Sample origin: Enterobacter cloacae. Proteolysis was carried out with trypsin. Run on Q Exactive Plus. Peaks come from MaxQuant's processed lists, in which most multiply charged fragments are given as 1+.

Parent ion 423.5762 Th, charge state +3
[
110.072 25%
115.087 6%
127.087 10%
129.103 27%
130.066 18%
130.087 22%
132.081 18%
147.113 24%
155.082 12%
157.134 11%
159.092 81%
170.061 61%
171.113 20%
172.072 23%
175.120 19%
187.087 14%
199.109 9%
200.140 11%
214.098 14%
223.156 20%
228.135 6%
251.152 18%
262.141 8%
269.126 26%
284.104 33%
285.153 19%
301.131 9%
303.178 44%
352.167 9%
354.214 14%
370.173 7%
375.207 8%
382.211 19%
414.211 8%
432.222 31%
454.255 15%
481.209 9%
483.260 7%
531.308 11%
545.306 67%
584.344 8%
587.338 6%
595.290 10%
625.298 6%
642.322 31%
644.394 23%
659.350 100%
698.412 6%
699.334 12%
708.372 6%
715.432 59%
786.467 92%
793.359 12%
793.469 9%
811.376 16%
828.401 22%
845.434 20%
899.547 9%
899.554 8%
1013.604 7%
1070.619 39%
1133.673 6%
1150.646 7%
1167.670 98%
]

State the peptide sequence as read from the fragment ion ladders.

The precursor has m/z 423.5762 and charge 3+, which gives a neutral mass of 1267.707 Da.

y series, reading in from the C-terminus, initial value water plus a proton (19.018):
y1 147.113: +128.095 = K
y3 375.207: +228.094 = a gap that could be D + L/I, or E + V, or M + P, or N + N
y4 531.308: +156.101 = R
y5 644.394: +113.086 = L/I
y6 715.432: +71.038 = A
y7 786.467: +71.035 = A
y8 899.547: +113.080 = L/I
y9 1013.604: +114.057 = N
y10 1070.619: +57.015 = G
y11 1167.670: +97.051 = P
Taking the last y ion from MH+ leaves 101.04 = T

The b ions, taken from the N-terminus, build up from a proton (1.007):
b2 199.109: +198.102 = a gap that could be P + T
b4 370.173: +171.064 = a gap that could be G + N
b5 483.260: +113.087 = L/I

From these steps alone: TPGNLAALR[gap 228.094]K. Leu and Ile weigh the same, so both are written L.

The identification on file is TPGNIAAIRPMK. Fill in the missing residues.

228.094: PM, 228.093 by calculation
Its calculated mass is 1267.707 Da, and the precursor gives 1267.707.

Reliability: secure
Fragment assignments:
m/z 129.103: y1-H2O
m/z 130.087: y1-NH3
m/z 147.113: y1
m/z 171.113: a2
m/z 199.109: b2
m/z 228.135: a3
m/z 269.126: internal PGN
m/z 352.167: b4-H2O
m/z 370.173: b4
m/z 375.207: y3
m/z 382.211: internal PGNI
m/z 483.260: b5
m/z 531.308: y4
m/z 584.344: y11++
m/z 644.394: y5
m/z 698.412: y6-NH3
m/z 715.432: y6
m/z 786.467: y7
m/z 899.547: y8
m/z 1013.604: y9
m/z 1070.619: y10
m/z 1150.646: y11-NH3
m/z 1167.670: y11